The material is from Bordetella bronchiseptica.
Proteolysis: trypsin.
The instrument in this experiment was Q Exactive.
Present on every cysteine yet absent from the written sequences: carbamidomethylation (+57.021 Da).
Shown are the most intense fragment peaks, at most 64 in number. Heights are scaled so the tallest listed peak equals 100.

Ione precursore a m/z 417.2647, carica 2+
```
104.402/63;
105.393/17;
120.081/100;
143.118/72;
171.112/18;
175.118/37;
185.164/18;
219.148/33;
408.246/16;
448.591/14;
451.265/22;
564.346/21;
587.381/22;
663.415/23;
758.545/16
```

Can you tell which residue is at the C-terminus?
Arginine, R.

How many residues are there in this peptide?
The peptide is 7 residues long.

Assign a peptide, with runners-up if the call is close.
1. GIVIYLR, probability 99%

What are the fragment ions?
143.118: a2, 171.112: b2, 175.118: y1, 451.265: y3, 564.346: y4, 663.415: y5

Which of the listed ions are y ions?
y1, y3, y4 and y5.

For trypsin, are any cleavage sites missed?
Count: 0.